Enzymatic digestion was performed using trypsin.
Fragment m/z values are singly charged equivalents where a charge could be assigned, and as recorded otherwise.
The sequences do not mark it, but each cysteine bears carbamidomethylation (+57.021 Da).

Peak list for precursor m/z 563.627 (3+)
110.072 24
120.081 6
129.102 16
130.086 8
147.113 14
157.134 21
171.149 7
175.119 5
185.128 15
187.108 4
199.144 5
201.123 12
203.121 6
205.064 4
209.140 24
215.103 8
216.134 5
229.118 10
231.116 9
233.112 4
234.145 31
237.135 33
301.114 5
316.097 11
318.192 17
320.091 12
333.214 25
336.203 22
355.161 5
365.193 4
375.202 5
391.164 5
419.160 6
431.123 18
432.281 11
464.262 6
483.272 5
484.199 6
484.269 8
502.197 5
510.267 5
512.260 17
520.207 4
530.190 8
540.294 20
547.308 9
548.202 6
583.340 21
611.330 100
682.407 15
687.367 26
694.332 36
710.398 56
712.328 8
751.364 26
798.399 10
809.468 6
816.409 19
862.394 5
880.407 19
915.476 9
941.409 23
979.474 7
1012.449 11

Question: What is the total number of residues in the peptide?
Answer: The peptide is 16 residues long.

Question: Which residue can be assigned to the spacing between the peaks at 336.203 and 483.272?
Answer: The gap amounts to 147.069; the matching residue is phenylalanine (F) at residue mass 147.068.

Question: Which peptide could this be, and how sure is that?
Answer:
1. HVVFGAVVEGM(ox)DVVSK: confident, 99%

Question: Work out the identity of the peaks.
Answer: {"147.11": "y1", "234.15": "y2", "333.21": "y3", "432.28": "y4", "547.31": "y5", "751.36": "y7", "880.41": "y8", "979.47": "y9", "237.14": "b2", "336.20": "b3", "483.27": "b4", "540.29": "b5", "611.33": "b6", "710.40": "b7", "809.47": "b8", "129.10": "y1-18", "130.09": "y1-17", "216.13": "y2-18", "687.37": "y7-64", "816.41": "y8-64", "862.39": "y8-18", "915.48": "y9-64", "318.19": "b3-18", "209.14": "a2", "682.41": "a7", "171.15": "internal VV-28", "187.11": "internal VS", "199.14": "internal VV", "201.12": "internal VE-28", "205.06": "internal GM(ox)", "215.10": "internal DV", "229.12": "internal VE", "320.09": "internal GM(ox)D", "375.20": "internal VFGA", "419.16": "internal GM(ox)DV", "110.07": "imm(H)", "120.08": "imm(F)"}

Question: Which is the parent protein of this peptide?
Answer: Peptidyl-prolyl cis-trans isomerase (LOC118278536, A0A9R0DHY8, Spodoptera frugiperda), residues 153 to 168 (shared; other genes: 2).

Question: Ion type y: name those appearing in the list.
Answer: y1, y2, y3, y4, y5, y7, y8 and y9.